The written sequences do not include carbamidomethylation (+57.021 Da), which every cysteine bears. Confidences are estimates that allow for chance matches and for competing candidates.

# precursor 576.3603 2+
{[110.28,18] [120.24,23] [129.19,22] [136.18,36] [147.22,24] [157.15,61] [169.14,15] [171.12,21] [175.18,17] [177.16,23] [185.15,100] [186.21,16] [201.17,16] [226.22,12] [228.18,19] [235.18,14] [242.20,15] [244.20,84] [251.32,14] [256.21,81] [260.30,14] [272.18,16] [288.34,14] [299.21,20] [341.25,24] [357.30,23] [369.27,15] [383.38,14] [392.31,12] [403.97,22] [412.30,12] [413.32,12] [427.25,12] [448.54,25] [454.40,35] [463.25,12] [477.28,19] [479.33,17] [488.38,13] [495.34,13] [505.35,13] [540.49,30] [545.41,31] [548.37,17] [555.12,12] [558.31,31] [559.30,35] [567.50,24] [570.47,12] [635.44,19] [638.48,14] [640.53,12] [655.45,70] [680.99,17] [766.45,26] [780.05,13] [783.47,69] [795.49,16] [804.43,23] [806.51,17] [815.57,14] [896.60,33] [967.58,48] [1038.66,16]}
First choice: LAALQGQIIPK (0.50); else LAALQGQILPK (0.50)
Leucine and isoleucine cannot be told apart here.
Neutral mass: 1150.706 Da
Annotated peaks (first sequence): b2 = 185.15, y2 = 244.20, b3 = 256.21, y6 = 655.45, y7 = 783.47, a2 = 157.15, y9 = 967.58, y8 = 896.60, y7-NH3 = 766.45, y1 = 147.22, a4 = 341.25, parent-H2O++ = 567.50, y3 = 357.30, y1-H2O = 129.19, a3 = 228.18, b5-H2O = 479.33, y10 = 1038.66, b8 = 795.49, b4 = 369.27, y2-H2O = 226.22, y7++ = 392.31

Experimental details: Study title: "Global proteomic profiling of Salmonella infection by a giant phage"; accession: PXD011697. Sample conditions: organism: Salmonella enterica serovar Typhimurium; material: cells; medium: M9CA medium with glucose. Protease for the digest: trypsin. Instrument for these spectra: Orbitrap Fusion Lumos. Low-resolution MS/MS; allow 0.5 m/z on fragment masses.